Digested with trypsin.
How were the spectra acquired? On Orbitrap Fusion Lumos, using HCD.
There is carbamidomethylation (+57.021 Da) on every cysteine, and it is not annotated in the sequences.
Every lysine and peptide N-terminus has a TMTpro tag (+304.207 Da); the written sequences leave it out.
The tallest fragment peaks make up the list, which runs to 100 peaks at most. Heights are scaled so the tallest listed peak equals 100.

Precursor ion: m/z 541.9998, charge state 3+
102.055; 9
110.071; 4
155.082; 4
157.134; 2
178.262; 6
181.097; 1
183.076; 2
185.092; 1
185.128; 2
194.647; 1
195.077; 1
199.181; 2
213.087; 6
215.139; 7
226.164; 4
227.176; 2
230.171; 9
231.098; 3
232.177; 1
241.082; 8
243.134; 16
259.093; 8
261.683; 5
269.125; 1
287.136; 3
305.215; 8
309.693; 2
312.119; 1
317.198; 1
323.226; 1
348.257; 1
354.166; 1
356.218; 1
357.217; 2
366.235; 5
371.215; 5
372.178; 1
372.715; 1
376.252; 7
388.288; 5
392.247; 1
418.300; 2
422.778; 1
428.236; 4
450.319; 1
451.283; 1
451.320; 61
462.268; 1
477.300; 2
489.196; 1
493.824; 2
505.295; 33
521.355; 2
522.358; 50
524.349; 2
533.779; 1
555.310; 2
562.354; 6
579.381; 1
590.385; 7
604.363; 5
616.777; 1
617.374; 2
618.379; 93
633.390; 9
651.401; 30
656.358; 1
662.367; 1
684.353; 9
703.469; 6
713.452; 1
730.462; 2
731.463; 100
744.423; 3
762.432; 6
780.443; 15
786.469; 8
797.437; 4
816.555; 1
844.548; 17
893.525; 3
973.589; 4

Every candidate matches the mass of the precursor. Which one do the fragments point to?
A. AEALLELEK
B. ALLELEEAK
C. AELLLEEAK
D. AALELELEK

(C)
In terms of matched b and y ions, the counts are 4 for A, 11 for B, 13 for C and 3 for D.

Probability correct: 0.99
Marked peaks: E immonium 102.055, internal LL-CO 199.181, internal EL-CO 215.139, y1++ 226.164, internal LL 227.176, internal EE-CO 231.098, internal EE-H2O 241.082, internal EL 243.134, internal EE 259.093, y2++ 261.683, whole tag 305.215, y3-H2O++ 317.198, a1 348.257, internal LEE-H2O 354.166, internal ELL 356.218, internal LEE 372.178, b1 376.252, y1 451.320, a2 477.300, b2 505.295, y2 522.358, a3 590.385, b3 618.379, y3-H2O 633.390, y3 651.401, a4 703.469, b4-H2O 713.452, b4 731.463, y4-H2O 762.432, y4 780.443, a5 816.555, b5 844.548, y5 893.525, b6 973.589